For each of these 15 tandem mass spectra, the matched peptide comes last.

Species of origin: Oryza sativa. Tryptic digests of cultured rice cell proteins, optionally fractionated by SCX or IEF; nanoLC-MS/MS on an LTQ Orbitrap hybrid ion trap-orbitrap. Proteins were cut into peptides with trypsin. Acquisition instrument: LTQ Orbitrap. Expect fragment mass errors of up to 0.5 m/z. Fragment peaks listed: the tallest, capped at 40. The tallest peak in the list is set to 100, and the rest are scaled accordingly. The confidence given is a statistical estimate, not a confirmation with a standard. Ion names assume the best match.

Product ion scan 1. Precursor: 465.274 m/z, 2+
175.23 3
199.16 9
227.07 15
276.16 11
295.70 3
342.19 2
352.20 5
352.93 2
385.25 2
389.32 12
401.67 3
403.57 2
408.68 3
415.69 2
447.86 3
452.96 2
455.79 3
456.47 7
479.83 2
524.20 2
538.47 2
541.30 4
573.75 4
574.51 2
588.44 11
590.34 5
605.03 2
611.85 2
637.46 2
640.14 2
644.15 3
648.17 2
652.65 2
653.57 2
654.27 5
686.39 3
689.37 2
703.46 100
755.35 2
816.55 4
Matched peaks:
mz,ion
175.23,y1 +R
276.16,y2 +T
389.32,y3 +L
588.44,y5 +QA
703.46,y6 +D
352.20,y6++
816.55,y7 +L
408.68,y7++
227.07,b2 +LL
342.19,b3 +D
541.30,b5 +QA
654.27,b6 +L
755.35,b7 +T
686.39,y6-NH3
199.16,a2
456.47,prec-H2O++
Peptide: LLDQALTR
Probability: 99%
Modified residues: none
Elemental formula: C40H72N12O13
Calculated monoisotopic mass: 928.5342 Da
Matched intensity: 78%

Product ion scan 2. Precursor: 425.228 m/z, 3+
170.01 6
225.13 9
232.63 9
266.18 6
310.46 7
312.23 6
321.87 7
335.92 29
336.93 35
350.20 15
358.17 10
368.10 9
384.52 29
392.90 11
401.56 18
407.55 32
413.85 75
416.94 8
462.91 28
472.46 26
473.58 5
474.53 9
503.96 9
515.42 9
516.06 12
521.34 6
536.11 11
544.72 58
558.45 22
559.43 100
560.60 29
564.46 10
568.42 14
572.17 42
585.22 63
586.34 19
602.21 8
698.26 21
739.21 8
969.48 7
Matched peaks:
mz,ion
472.46,y4
559.43,y5 +S
336.93,y6++ +I
462.91,y8++ +DH
544.72,y9++ +Y
350.20,b2 +WY
602.21,b4 +DH
358.17,b5++ +I
392.90,b6-H2O++
401.56,y3 or b6++
473.58,y4 M+1
560.60,y5 M+1
Peptide: WYDHISALLR
Probability: 99%
Modified residues: none
Elemental formula: C60H88N16O15
Calculated monoisotopic mass: 1272.6615 Da
Matched intensity: 41%

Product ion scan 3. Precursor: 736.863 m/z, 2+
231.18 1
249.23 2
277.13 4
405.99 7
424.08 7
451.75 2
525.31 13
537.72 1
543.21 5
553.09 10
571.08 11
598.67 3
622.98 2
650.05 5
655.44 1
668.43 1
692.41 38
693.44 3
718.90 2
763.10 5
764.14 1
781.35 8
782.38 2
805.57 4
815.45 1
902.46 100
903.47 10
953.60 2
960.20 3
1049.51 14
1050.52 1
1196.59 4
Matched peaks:
mz,ion
692.41,y6
805.57,y7 +L
902.46,y8 +P
451.75,y8++
1049.51,y9 +F
525.31,y9++
1196.59,y10 +F
598.67,y10++
277.13,b2 +EF
424.08,b3 +F
571.08,b4 +F
781.35,b6 +PL
553.09,b4-H2O
543.21,a4
693.44,y6 M+1
782.38,b6 M+1
903.47,y8 M+1
1050.52,y9 M+1
Peptide: EFFFPLPGYEAR
Probability: 90%
Modified residues: none
Elemental formula: C73H97N15O18
Calculated monoisotopic mass: 1471.7136 Da
Matched intensity: 88%

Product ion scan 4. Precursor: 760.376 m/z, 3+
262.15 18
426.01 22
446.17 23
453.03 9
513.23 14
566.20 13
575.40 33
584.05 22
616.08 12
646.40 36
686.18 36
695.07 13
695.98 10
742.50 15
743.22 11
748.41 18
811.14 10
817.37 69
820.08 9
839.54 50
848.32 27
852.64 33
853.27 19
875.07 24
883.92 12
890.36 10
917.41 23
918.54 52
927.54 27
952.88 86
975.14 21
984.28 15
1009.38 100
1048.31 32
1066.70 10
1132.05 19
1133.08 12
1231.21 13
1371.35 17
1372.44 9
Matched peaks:
mz,ion
262.15,y2 +DK
446.17,y4 +AI
575.40,y5 +E
646.40,y6 +A
890.36,y8 +MI
1048.31,y10 +GT
820.08,y15++
848.32,y16++ +G
883.92,y17++ +A
927.54,y18++ +S
984.28,y19++ +I
426.01,b5
513.23,b6 +S
584.05,b7 +A
1231.21,b13
616.08,b13++
695.07,b15++ +GT
817.37,b17++ +MI
852.64,b18++ +A
917.41,b19++ +E
952.88,b20++ +A
1009.38,b21++ +I
1066.70,b22++ +D
566.20,b7-H2O
686.18,b15-H2O++
Peptide: AVAAISAGNDDFVGTMIAEAIDK
Probability: 99%
Modified residues: none
Elemental formula: C98H159N25O35S
Calculated monoisotopic mass: 2278.1151 Da
Matched intensity: 71%
Taxon: Oryza sativa

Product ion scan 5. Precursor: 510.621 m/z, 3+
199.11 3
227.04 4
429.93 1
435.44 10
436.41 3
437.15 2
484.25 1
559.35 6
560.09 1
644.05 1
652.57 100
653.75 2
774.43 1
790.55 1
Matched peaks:
mz,ion
559.35,y9++
652.57,y10++ +W
435.44,y10+++
227.04,b2 +LI
484.25,b4 +WA
199.11,a2
Peptide: LIWAQKPELFER
Probability: 90%
Modified residues: none
Elemental formula: C73H112N18O18
Calculated monoisotopic mass: 1528.8402 Da
Matched intensity: 91%

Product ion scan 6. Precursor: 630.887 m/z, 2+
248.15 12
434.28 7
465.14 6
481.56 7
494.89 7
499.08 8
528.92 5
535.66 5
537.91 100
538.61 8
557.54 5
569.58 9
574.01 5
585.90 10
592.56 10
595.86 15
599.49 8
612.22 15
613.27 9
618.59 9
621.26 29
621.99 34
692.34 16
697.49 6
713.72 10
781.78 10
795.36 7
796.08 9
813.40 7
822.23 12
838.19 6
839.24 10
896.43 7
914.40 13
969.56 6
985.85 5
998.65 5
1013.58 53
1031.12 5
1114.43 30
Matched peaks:
mz,ion
248.15,y2 +TK
692.34,y6
481.56,y8++ +LR
537.91,y9++ +L
813.40,b7
914.40,b8 +T
1013.58,b9 +V
1114.43,b10 +T
528.92,y9-H2O++
795.36,b7-H2O
896.43,b8-H2O
621.99,prec-H2O++
Peptide: ADLLRPFTVTK
Probability: 99%
Modified residues: none
Elemental formula: C58H97N15O16
Calculated monoisotopic mass: 1259.7238 Da
Matched intensity: 54%

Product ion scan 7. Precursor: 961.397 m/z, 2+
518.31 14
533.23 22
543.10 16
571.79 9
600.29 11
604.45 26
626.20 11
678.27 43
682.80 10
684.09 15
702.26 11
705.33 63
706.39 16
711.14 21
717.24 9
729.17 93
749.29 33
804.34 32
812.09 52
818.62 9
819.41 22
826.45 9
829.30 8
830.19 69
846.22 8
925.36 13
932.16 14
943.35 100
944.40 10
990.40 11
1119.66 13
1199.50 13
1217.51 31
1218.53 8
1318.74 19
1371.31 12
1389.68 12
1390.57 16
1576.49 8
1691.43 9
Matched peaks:
mz,ion
533.23,y5
604.45,y6 +A
705.33,y7 +T
804.34,y8 +V
990.40,y9 +W
1119.66,y10 +E
932.16,b10
1217.51,b12 +WV
1318.74,b13 +T
1389.68,b14 +A
1199.50,b12-H2O
706.39,y7 M+1
1218.53,b12 M+1
Peptide: GLDC[Carbamidomethyl]GGGGEEWVTAGEDGR
Probability: 90%
Modified residues: carbamidomethylation on C4
Elemental formula: C77H116N24O32S
Calculated monoisotopic mass: 1920.7908 Da
Matched intensity: 30%

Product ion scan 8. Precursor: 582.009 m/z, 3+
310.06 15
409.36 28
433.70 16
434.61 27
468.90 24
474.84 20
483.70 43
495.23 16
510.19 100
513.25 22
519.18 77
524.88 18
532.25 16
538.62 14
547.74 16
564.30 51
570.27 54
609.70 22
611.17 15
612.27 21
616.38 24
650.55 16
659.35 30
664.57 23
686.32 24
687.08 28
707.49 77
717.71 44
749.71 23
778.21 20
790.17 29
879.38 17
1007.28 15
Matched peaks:
mz,ion
310.06,y2 +YK
409.36,y3 +V
650.55,y6 +AAV
707.49,y7 +G
510.19,y11++
616.38,y13++ +VI
513.25,b6
612.27,b7 +V
434.61,b10++ +IAA
483.70,b11++ +V
519.18,b12++ +A
547.74,b13++ +G
717.71,b17++
495.23,b6-H2O
659.35,b16-H2O++
474.84,y10++ or b11-H2O++
Peptide: SASPVAVIAAVAGAAVVYK
Probability: 99%
Modified residues: none
Elemental formula: C80H134N20O23
Calculated monoisotopic mass: 1742.9931 Da
Matched intensity: 58%
Taxon: Oryza sativa

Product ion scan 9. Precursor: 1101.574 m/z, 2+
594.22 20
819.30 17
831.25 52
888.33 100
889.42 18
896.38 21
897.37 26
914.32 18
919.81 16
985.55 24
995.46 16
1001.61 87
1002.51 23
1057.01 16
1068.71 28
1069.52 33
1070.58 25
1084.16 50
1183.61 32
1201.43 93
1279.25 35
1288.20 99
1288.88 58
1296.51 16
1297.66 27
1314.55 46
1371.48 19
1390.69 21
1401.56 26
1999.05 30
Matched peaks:
mz,ion
831.25,y7
888.33,y8 +G
1288.20,y12
1401.56,y13 +I
914.32,b9
1314.55,b13
1371.48,b14 +G
1999.05,b19
896.38,b9-H2O
897.37,b9-NH3
1296.51,b13-H2O
1297.66,b13-NH3
1001.61,y9 or b10
1201.43,y11 or b12
889.42,y8 M+1
Peptide: GGLVNMTQISSLLGQQELEGK
Probability: 90%
Modified residues: none
Elemental formula: C93H160N26O33S
Calculated monoisotopic mass: 2201.1362 Da
Matched intensity: 62%

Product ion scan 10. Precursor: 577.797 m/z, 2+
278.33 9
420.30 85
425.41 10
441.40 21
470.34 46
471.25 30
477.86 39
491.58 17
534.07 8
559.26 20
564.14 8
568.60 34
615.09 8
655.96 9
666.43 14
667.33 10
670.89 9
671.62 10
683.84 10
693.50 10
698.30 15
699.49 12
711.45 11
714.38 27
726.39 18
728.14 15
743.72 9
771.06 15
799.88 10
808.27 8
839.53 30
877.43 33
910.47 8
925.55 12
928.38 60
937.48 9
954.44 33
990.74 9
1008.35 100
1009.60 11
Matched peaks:
mz,ion
726.39,y5
839.53,y6 +I
420.30,y6++
954.44,y7 +D
477.86,y7++
714.38,b6
877.43,b7 +Y
1008.35,b8 +M
937.48,y7-NH3
568.60,prec-H2O++
Peptide: SLDIREYMK
Probability: 99%
Modified residues: none
Elemental formula: C50H83N13O16S
Calculated monoisotopic mass: 1153.5801 Da
Matched intensity: 48%
Taxon: Oryza sativa

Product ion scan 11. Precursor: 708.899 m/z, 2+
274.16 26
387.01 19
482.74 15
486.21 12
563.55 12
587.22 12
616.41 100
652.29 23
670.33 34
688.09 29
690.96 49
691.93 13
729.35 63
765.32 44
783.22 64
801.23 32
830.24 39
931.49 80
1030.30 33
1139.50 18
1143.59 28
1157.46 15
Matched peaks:
mz,ion
616.41,y5
729.35,y6 +I
830.24,y7 +T
931.49,y8 +T
1030.30,y9 +V
1143.59,y10 +I
274.16,b2 +SW
387.01,b3 +I
486.21,b4 +V
587.22,b5 +T
688.09,b6 +T
801.23,b7 +I
1157.46,b10 +PC[Carbamidomethyl]V
670.33,b6-H2O
783.22,b7-H2O
1139.50,b10-H2O
Peptide: SWIVTTIPC[Carbamidomethyl]VLK
Probability: 99%
Modified residues: carbamidomethylation on C9
Elemental formula: C66H109N15O17S
Calculated monoisotopic mass: 1415.7847 Da
Matched intensity: 79%

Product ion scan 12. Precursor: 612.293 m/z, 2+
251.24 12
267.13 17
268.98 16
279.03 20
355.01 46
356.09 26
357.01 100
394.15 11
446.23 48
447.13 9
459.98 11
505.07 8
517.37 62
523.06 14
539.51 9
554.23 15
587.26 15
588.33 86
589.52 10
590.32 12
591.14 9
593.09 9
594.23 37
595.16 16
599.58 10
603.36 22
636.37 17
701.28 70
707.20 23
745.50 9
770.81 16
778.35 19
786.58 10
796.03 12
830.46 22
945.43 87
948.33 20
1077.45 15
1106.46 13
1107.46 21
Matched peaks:
mz,ion
446.23,y4
517.37,y5 +A
588.33,y6 +A
701.28,y7 +L
830.46,y8 +E
945.43,y9 +D
279.03,b2 +YD
394.15,b3 +D
523.06,b4 +E
636.37,b5 +L
707.20,b6 +A
778.35,b7 +A
948.33,b9 +GL
1077.45,b10 +E
505.07,b4-H2O
251.24,a2
603.36,prec-H2O++
447.13,y4 M+1
589.52,y6 M+1
Peptide: YDDELAAGLEK
Probability: 99%
Modified residues: none
Elemental formula: C53H82N12O21
Calculated monoisotopic mass: 1222.5717 Da
Matched intensity: 57%

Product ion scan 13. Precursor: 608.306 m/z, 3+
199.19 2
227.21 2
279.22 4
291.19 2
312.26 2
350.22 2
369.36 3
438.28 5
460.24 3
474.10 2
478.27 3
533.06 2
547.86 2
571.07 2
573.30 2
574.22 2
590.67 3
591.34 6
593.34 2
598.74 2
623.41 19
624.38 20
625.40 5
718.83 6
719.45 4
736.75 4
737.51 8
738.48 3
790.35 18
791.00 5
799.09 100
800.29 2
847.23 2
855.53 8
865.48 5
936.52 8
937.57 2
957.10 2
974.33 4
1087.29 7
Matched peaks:
mz,ion
623.41,y5
312.26,y5++
718.83,y12++
799.09,y13++ +C[Carbamidomethyl]
533.06,y13+++
855.53,y14++ +I
227.21,b2 +II
790.35,y13-NH3++ or y13-H2O++
Peptide: IIC[Carbamidomethyl]NLDENDIPEHLK
Probability: 99%
Modified residues: carbamidomethylation on C3
Elemental formula: C78H127N21O27S
Calculated monoisotopic mass: 1821.8931 Da
Matched intensity: 56%

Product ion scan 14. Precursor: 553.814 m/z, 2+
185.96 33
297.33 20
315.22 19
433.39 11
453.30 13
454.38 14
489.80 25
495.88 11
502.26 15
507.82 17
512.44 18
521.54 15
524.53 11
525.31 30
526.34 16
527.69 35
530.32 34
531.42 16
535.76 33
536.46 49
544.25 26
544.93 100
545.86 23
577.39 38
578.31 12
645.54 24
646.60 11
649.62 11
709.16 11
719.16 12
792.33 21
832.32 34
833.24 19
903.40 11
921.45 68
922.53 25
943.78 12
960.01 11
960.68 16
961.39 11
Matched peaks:
mz,ion
530.32,y5
645.54,y6 +D
792.33,y7 +F
921.45,y8 +E
525.31,y9++ +K
185.96,b2 +GK
315.22,b3 +E
577.39,b5 +FD
719.16,b7 +AA
832.32,b8 +I
903.40,y8-H2O
544.93,prec-H2O++
531.42,y5 M+1
578.31,b5 M+1
646.60,y6 M+1
833.24,b8 M+1
922.53,y8 M+1
Peptide: GKEFDAAIKK
Probability: 99%
Modified residues: none
Elemental formula: C50H83N13O15
Calculated monoisotopic mass: 1105.6132 Da
Matched intensity: 54%
Taxon: Oryza sativa

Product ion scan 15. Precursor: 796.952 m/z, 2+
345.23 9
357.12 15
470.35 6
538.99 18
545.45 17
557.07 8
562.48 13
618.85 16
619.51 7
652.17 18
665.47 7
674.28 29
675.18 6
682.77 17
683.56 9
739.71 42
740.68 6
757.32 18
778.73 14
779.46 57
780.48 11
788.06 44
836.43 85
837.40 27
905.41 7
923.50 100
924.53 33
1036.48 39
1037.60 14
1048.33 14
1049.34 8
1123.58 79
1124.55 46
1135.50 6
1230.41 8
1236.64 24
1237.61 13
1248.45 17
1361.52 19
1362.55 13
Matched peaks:
mz,ion
345.23,y3 +LGR
545.45,y5 +SI
779.46,y7 +PH
836.43,y8 +G
923.50,y9 +S
1036.48,y10 +L
1123.58,y11 +S
562.48,y11++
1236.64,y12 +I
618.85,y12++
682.77,y13++ +Q
739.71,y14++ +L
357.12,b3 +DLQ
470.35,b4 +I
557.07,b5 +S
757.32,b7 +LS
1048.33,b10 +GPH
1135.50,b11 +S
1248.45,b12 +I
1361.52,b13 +L
665.47,y6-NH3
905.41,y9-H2O
652.17,b6-H2O
1230.41,b12-H2O
788.06,prec-H2O++
780.48,y7 M+1
837.40,y8 M+1
924.53,y9 M+1
1037.60,y10 M+1
1049.34,b10 M+1
1124.55,y11 M+1
1237.61,y12 M+1
1362.55,b13 M+1
Peptide: DLQISLSGPHSILGR
Probability: 99%
Modified residues: none
Elemental formula: C69H117N21O22
Calculated monoisotopic mass: 1591.8682 Da
Matched intensity: 90%